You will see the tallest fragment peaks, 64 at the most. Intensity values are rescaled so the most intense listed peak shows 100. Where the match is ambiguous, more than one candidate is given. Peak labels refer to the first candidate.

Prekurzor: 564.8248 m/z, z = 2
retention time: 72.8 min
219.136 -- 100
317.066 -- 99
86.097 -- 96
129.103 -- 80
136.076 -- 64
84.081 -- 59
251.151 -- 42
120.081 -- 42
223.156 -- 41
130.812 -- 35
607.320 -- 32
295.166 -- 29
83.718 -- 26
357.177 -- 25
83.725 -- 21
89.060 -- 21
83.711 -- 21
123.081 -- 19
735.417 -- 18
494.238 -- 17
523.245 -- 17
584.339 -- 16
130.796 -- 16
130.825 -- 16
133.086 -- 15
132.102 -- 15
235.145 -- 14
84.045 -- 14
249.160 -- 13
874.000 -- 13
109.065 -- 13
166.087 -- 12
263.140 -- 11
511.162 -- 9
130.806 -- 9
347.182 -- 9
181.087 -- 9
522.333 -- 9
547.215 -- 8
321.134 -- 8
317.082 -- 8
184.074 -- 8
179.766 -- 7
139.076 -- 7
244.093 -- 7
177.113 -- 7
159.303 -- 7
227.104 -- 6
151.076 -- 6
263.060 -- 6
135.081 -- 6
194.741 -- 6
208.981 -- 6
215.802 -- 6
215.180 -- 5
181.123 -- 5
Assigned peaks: 132.10 is y1, 295.17 is y2, 522.33 is y4, 251.15 is b2, 494.24 is b4, 607.32 is b5, 735.42 is b6, 347.18 is b3-H2O, 223.16 is a2, 357.18 is internal LNE, 84.05 is imm. E-H2O, 84.08 is imm. K-NH3, 86.10 is imm. L/I, 136.08 is imm. Y
Possible identities:
1. HLNEIKVYI (99%)
Modified residues: none
Share of listed intensity explained: 38%
Neutral mass: 1127.635 Da
Order taken from the database: H1-L2, N3-E4

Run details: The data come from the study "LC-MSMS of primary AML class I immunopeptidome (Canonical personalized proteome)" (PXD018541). Organism of origin: Homo sapiens. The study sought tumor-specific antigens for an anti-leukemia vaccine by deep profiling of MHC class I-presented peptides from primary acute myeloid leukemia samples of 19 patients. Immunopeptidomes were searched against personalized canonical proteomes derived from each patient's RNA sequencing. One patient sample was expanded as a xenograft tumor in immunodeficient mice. Prep note: protease digestion skipped. What were the spectra measured on? Q Exactive HF.